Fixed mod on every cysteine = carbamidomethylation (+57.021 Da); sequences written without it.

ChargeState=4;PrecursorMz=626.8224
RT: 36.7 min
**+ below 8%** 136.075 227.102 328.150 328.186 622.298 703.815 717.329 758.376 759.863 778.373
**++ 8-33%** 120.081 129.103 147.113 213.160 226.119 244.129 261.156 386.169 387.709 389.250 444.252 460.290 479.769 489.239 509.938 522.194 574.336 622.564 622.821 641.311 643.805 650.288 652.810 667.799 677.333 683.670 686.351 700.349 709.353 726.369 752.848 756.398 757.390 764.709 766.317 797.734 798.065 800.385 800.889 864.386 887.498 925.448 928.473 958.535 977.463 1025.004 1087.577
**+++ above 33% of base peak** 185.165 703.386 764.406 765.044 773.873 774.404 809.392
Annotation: y_8 = 774.40 | y_8^2+ = 387.71 | y_9 +I = 887.50 | y_9^2+ = 444.25 | y_10 +A = 958.54 | y_10^2+ = 479.77 | y_11 +E = 1087.58 | y_15^2+ = 764.41 | y_20^2+ = 1025.00 | y_20^3+ = 683.67 | y_21^3+ +K = 726.37 | y_22^3+ +D = 764.71 | y_23^3+ +V = 797.73 | b_2 +IV = 213.16 | b_3 +D = 328.19 | b_9 = 977.46 | b_9^2+ = 489.24 | b_12^2+ +PET = 652.81 | b_13^2+ +L = 709.35 | b_14^2+ +E = 773.87 | b_15^2+ +A = 809.39 | y_7-NH3 = 686.35 | y_8-H2O = 756.40 | y_8-NH3 = 757.39 | b_12-H2O^2+ = 643.81 | b_13-H2O^2+ = 700.35 | b_15-H2O^2+ = 800.39 | b_15-NH3^2+ = 800.89 | a_2 = 185.17 | prec-NH3^4+ = 622.56 | int. PE = 227.10 | int. DK = 244.13 | y_22^3+ 13C = 765.04 | y_23^3+ 13C = 798.07
Sequences that fit:
1. IVDKPGDHDPETLEAIAEN[+0.9840]AKGLA, strong
Calculated monoisotopic mass: 2503.2442 Da | Precursor mass error: +6.5 ppm | Matched intensity: 69% | Species: Homo sapiens | Residues whose order the peaks leave open: P5-D9, P10-T12, A17-A24

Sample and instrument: The origin of the sample is Homo sapiens. The fragmentation method was HCD.